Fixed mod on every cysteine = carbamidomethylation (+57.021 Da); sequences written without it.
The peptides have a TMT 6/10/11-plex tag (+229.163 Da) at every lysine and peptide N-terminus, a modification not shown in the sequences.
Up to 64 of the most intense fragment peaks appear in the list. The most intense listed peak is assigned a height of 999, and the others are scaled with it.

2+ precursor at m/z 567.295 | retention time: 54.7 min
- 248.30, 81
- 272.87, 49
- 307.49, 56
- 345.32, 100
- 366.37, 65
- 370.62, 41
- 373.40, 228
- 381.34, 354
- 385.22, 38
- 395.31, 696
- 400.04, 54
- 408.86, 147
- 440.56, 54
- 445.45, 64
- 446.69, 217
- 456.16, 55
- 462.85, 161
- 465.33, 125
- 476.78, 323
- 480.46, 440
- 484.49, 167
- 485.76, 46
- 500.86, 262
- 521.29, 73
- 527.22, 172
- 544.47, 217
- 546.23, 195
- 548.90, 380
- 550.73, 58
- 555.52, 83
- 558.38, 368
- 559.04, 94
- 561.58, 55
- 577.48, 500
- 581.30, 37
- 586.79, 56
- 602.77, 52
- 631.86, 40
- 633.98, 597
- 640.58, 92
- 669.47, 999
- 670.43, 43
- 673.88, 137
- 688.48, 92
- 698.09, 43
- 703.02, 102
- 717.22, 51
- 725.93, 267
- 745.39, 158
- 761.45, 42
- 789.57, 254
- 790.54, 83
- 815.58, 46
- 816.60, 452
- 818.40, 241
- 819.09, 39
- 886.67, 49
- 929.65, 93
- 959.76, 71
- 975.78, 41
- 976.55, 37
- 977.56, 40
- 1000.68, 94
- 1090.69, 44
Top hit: DTMGDLPR
Reliability: 0.90
Lower-ranked matches: none
Modified residues: only the fixed ones; Chemical formula: C44[13C]4H81N12[15N]O16S; Intensity explained: 21%; Source protein: Neuronal pentraxin-2 (Nptx2, O70340); Residues: 109-116; Taxon: Mus musculus; Observed mass: 1132.575 Da; Order taken from the database: G4-D5, L6-P7
Explained peaks:
- 248.30, 81 [?]
- 272.87, 49 [?]
- 307.49, 56 [?]
- 345.32, 100 [b1]
- 366.37, 65 [?]
- 370.62, 41 [?]
- 373.40, 228 [?]
- 381.34, 354 [?]
- 385.22, 38 [y3]
- 395.31, 696 [y7++]
- 400.04, 54 [?]
- 408.86, 147 [?]
- 440.56, 54 [?]
- 445.45, 64 [?]
- 446.69, 217 [?]
- 456.16, 55 [?]
- 462.85, 161 [?]
- 465.33, 125 [?]
- 476.78, 323 [?]
- 480.46, 440 [?]
- 484.49, 167 [?]
- 485.76, 46 [?]
- 500.86, 262 [?]
- 521.29, 73 [?]
- 527.22, 172 [?]
- 544.47, 217 [?]
- 546.23, 195 [?]
- 548.90, 380 [?]
- 550.73, 58 [?]
- 555.52, 83 [?]
- 558.38, 368 [p-H2O++]
- 559.04, 94 [?]
- 561.58, 55 [?]
- 577.48, 500 [b3]
- 581.30, 37 [?]
- 586.79, 56 [?]
- 602.77, 52 [?]
- 631.86, 40 [?]
- 633.98, 597 [?]
- 640.58, 92 [?]
- 669.47, 999 [?]
- 670.43, 43 [?]
- 673.88, 137 [?]
- 688.48, 92 [y6]
- 698.09, 43 [?]
- 703.02, 102 [?]
- 717.22, 51 [?]
- 725.93, 267 [?]
- 745.39, 158 [?]
- 761.45, 42 [?]
- 789.57, 254 [y7]
- 790.54, 83 [y7 M+1]
- 815.58, 46 [?]
- 816.60, 452 [?]
- 818.40, 241 [?]
- 819.09, 39 [?]
- 886.67, 49 [?]
- 929.65, 93 [?]
- 959.76, 71 [b7]
- 975.78, 41 [?]
- 976.55, 37 [?]
- 977.56, 40 [?]
- 1000.68, 94 [?]
- 1090.69, 44 [?]

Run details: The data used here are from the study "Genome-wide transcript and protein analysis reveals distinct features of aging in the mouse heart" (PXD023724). The analysed material came from Mus musculus. The sample: strain: Diversity Outbred; material: heart; mixed in run: 10 mice of ages 6, 12 and 18 months, both sexes. Enzyme: trypsin. Mass spectrometer: Orbitrap Fusion. Fragmentation method: CID. Fragment m/z values are accurate only to about 0.5.